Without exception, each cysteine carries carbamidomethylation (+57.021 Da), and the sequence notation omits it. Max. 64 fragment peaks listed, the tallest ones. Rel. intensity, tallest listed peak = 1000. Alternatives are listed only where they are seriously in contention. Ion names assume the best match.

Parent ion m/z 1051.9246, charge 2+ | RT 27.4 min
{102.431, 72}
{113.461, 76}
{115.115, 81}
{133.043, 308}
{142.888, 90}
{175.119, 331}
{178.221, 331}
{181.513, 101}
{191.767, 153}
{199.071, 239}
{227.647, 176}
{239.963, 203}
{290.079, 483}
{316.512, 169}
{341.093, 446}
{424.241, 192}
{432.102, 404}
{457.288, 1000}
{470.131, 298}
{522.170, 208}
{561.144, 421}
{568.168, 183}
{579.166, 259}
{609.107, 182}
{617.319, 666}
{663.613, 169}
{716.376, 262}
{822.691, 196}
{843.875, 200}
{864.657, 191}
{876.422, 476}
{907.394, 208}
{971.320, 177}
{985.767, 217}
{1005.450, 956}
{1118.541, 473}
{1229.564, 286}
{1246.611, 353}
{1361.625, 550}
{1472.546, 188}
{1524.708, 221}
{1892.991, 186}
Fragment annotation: 175.119 is y1 +R, 457.288 is y4 +PGK, 617.319 is y5 +C, 716.376 is y6 +V, 876.422 is y7 +C, 1005.450 is y8 +E, 1118.541 is y9 +I, 1246.611 is y10 +Q, 1361.625 is y11 +D, 1524.708 is y12 +Y, 907.394 is y14++ +CE, 290.079 is b2 +EC, 1229.564 is y10-NH3, 432.102 is b3-H2O, 561.144 is b4-H2O, 568.168 is CEYD internal, 133.043 is imm C(cam)
Sequence: ECCEYDQIECVCPGKR, probability 99%
Mods: only the fixed ones | Formula: C83H131N25O31S4 | Theoretical neutral mass: 2101.8326 Da

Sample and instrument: The sample: run type: standard. Peptide fragmentation: HCD. No biological sample was used; the peptides were synthesised.